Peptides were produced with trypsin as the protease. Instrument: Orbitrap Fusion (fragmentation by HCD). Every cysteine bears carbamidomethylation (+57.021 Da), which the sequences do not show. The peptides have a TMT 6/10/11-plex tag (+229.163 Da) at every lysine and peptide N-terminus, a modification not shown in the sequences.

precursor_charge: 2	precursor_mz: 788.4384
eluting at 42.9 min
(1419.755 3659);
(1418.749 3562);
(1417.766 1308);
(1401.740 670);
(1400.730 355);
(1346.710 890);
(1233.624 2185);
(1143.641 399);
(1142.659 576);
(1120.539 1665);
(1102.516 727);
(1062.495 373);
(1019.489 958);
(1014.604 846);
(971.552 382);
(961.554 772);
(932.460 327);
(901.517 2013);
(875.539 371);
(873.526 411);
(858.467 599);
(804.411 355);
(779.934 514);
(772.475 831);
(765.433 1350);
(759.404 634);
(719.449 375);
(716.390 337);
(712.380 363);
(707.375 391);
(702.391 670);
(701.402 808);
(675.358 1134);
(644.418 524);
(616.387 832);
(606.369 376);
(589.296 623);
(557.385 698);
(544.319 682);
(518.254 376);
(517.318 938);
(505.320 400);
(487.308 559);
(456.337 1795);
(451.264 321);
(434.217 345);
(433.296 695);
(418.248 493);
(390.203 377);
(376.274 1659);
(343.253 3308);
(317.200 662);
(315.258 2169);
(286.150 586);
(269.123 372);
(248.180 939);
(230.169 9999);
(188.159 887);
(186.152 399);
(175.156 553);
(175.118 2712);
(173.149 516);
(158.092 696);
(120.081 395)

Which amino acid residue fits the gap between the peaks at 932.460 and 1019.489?
The distance between the peaks is 87.029, which fits the residue mass of serine (S), 87.032.

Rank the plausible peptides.
LLTSQELQMQR
Est. probability: 99%

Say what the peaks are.
175.118 y1; 434.217 y3; 675.358 y5; 932.460 y7; 1019.489 y8; 1120.539 y9; 1233.624 y10; 343.253 b1; 456.337 b2; 557.385 b3; 644.418 b4; 772.475 b5; 901.517 b6; 1014.604 b7; 1142.659 b8; 158.092 y1-NH3; 286.150 y2-NH3; 315.258 a1; 873.526 a6; 230.169 whole tag

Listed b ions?
b1, b2, b3, b4, b5, b6, b7 and b8.

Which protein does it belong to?
Probable helicase senataxin (SETX, Q7Z333), residues 1342 to 1352.

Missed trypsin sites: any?
None.

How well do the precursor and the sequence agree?
Using the theoretical m/z of 788.4399, one obtains an error of -1.9 ppm.